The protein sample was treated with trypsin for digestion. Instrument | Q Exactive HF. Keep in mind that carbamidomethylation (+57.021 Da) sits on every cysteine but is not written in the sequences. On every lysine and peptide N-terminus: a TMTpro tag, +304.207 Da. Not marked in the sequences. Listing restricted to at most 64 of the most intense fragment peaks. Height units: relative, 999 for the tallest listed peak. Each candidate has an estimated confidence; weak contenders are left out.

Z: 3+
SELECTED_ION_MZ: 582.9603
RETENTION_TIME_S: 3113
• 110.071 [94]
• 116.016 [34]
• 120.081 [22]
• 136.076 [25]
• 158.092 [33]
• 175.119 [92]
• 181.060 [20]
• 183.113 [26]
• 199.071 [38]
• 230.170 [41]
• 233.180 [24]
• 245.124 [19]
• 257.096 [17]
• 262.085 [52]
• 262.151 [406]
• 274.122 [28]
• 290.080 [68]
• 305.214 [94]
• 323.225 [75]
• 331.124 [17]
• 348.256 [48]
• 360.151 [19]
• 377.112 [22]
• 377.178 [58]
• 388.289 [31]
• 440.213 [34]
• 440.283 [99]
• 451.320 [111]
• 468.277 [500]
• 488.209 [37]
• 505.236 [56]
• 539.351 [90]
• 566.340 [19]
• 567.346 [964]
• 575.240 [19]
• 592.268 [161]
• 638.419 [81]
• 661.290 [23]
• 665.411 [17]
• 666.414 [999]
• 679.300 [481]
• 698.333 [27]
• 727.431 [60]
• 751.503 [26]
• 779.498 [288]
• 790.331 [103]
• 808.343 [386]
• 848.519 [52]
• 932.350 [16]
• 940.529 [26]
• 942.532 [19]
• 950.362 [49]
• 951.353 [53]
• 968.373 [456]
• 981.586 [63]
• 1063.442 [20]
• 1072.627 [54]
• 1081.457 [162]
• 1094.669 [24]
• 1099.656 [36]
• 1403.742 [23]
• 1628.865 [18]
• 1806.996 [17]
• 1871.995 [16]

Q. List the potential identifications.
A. YVVLCESSQDSR
Probability correct: 0.99

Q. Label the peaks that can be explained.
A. 666.414 = b3, 567.346 = b2, 468.277 = b1, 679.300 = y6, 968.373 = y8, 262.151 = y2, 808.343 = y7, 779.498 = b4, 1081.457 = y9, 592.268 = y5, 790.331 = y7-H2O, 440.283 = a1, 305.214 = whole tag, 175.119 = y1, 539.351 = a2, 638.419 = a3, 290.080 = int(CE), 377.178 = y3, 505.236 = y4, 951.353 = y8-NH3, 262.085 = int(CE-CO), 950.362 = y8-H2O, 488.209 = y4-NH3, 158.092 = y1-NH3, 274.122 = int(LC), 751.503 = a4, 136.076 = imm. Y, 661.290 = y6-H2O, 377.112 = int(CES), 1063.442 = y9-H2O, 575.240 = y5-NH3, 360.151 = y3-NH3, 245.124 = y2-NH3, 331.124 = int(SQD)

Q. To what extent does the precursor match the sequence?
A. The calculated m/z is 582.9599, so the error is +0.7 ppm.